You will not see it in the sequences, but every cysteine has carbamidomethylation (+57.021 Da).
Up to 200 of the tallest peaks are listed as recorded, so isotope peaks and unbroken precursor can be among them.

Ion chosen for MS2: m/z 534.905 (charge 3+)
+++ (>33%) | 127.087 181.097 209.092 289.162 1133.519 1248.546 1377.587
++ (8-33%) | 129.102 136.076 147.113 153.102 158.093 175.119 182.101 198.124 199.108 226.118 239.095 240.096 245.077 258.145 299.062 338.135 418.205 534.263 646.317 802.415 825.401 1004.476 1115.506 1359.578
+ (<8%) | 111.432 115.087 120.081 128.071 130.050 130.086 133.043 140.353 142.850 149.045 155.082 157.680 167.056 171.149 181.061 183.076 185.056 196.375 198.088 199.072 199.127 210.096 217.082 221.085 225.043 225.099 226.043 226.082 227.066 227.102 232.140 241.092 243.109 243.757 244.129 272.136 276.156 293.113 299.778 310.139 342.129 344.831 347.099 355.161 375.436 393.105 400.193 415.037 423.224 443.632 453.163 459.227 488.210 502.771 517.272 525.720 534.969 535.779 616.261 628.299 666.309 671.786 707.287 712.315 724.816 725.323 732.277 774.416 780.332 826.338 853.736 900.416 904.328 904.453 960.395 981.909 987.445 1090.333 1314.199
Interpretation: [Delta:H(2)C(2)]-QAEDESDREVEGGR
Certainty: strong, 90%
PTMs: an acetaldehyde adduct on the N-terminus | Share of listed intensity explained: 59% | Precursor neutral mass: 1601.693 Da
Peak assignments: 127.09 -> a1, 155.08 -> b1, 158.09 -> y1-17, 175.12 -> y1, 198.12 -> a2, 199.07 -> internal ES-18, 199.13 -> a2 13C, 209.09 -> b2-17, 210.10 -> b2-17 13C, 217.08 -> internal ES, 226.12 -> b2, 227.07 -> internal ED-18, 232.14 -> y2, 245.08 -> internal ED, 272.14 -> y3-17, 289.16 -> y3, 338.14 -> b3-17, 355.16 -> b3, 400.19 -> y4-18, 418.21 -> y4, 453.16 -> b4-17, 459.23 -> y8(2+), 488.21 -> internal ESDR, 517.27 -> y5, 616.26 -> y11-17(2+), 628.30 -> y6-18, 646.32 -> y6, 724.82 -> y13(2+), 725.32 -> y13(2+) 13C, 802.42 -> y7, 900.42 -> y8-17, 987.45 -> y9-17, 1004.48 -> y9, 1115.51 -> y10-18, 1133.52 -> y10, 1248.55 -> y11, 1359.58 -> y12-18, 1377.59 -> y12

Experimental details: Protease used: trypsin. Tandem mass spectra were obtained on Q Exactive. Note that fragments of known charge are reported as if singly charged.